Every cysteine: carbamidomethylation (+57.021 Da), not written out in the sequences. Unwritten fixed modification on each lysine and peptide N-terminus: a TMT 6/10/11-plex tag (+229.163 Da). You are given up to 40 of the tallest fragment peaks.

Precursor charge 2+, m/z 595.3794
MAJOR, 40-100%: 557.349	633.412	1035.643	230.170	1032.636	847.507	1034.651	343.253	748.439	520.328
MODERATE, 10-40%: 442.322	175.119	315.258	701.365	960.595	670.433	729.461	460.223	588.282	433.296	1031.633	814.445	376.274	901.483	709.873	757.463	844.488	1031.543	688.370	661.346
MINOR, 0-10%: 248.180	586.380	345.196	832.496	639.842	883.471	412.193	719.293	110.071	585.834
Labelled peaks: 376.274: y1; 433.296: y2; 520.328: y3; 633.412: y4; 748.439: y5; 847.507: y6; 343.253: b1; 442.322: b2; 557.349: b3; 670.433: b4; 757.463: b5; 315.258: a1; 586.380: precursor-H2O++; 230.170: whole tag
Top candidate: LVDISGK
Conf.: secure, 99%
Calculated mass: 1188.7484 Da
Matched intensity: 54%
Source protein: Clathrin light chain (CTHT_0067810, G0SGW5)
Protein positions: 203-209
Neutral mass: 1188.744 Da
Probably mixed in: DDQILSLR [z=2] - 175.119: y1; 460.223: b2; 588.282: b3; 701.365: b4; 729.461: y6; 814.445: b5; 844.488: y7; 901.483: b6

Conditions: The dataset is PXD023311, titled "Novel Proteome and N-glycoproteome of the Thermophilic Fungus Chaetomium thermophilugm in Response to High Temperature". The sample analysed here came from Thermochaetoides thermophila. Recorded for this sample: strain: CGMCC 3.17990; material: mycelium; medium: CCM medium; time: 3 days growth; temperature: 30, 50 and 55 °C mixed in one TMT set; fraction: 12. Peptides were generated by digestion with trypsin. Spectra were recorded on Q Exactive Plus using HCD fragmentation.